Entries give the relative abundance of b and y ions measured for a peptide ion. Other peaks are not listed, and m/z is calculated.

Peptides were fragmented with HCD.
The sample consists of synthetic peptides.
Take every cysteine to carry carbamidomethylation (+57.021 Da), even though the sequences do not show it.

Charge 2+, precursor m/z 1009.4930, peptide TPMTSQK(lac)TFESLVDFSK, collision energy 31
147.113	27	y1+
199.108	58	b2+
234.145	63	y2+
330.148	56	b3+
381.213	65	y3+
431.196	41	b4+
474.229	3	b8++
496.240	100	y4+
518.228	19	b5+
595.309	53	y5+
646.286	32	b6+
655.800	5	b11++
686.853	1	y11++
708.393	9	y6+
750.883	4	y12++
761.877	5	b13++
795.425	62	y7+
844.923	1	y14++
846.403	34	b7+
910.443	5	y15++
924.467	24	y8+
936.440	3	b16++
947.450	8	b8+
958.969	44	y16++
1071.536	49	y9+
1094.519	15	b9+
1172.583	75	y10+
1223.561	9	b10+
1310.593	10	b11+
1372.699	56	y11+
1423.677	2	b12+
1500.758	14	y12+
1522.746	1	b13+
1587.790	37	y13+
1637.773	3	b14+
1688.838	27	y14+
1784.841	3	b15+
1819.878	7	y15+
1871.873	1	b16+

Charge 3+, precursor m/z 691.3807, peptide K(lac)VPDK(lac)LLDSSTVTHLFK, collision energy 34
147.113	25	y1+
294.181	33	y2+
300.192	56	b2+
323.190	3	y5++
356.697	5	b5++
407.265	25	y3+
413.239	3	b6++
423.248	4	y7++
469.781	2	b7++
510.280	5	y9++
512.271	4	b4+
527.295	26	b8++
544.324	31	y4+
567.793	4	y10++
645.372	56	y5+
712.388	40	b5+
744.440	22	y6+
780.935	11	y13++
825.472	38	b6+
838.449	7	y14++
845.488	34	y7+
886.975	40	y15++
932.520	40	y8+
1019.552	65	y9+
1134.579	100	y10+
1247.663	85	y11+
1360.747	35	y12+
1560.863	5	y13+

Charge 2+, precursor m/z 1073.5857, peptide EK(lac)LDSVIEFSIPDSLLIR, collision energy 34
175.119	24	y1+
288.203	5	y2+
330.166	52	b2+
401.287	6	y3+
443.250	17	b3+
514.371	3	y4+
558.277	7	b4+
601.403	78	y5+
645.309	5	b5+
716.430	3	y6+
744.377	8	b6+
813.483	100	y7+
857.461	3	b7+
926.567	22	y8+
1013.599	53	y9+
1160.667	61	y10+
1289.710	65	y11+
1402.794	81	y12+
1501.862	14	y13+
1588.895	12	y14+
1703.921	17	y15+
1817.005	7	y16+

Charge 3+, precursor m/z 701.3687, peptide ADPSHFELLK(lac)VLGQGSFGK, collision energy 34
147.113	8	y1+
187.071	6	b2+
204.134	15	y2+
312.161	6	y6++
351.203	17	y3+
397.214	3	y8++
438.235	9	y4+
449.209	3	b8++
495.256	29	y5+
508.215	5	b5+
605.809	8	b10++
623.315	6	y6+
655.283	8	b6+
680.336	100	y7+
784.326	19	b7+
793.420	75	y8+
892.489	41	y9+
897.410	48	b8+
1010.494	58	b9+
1092.605	12	y10+
1210.610	25	b10+
1309.679	12	b11+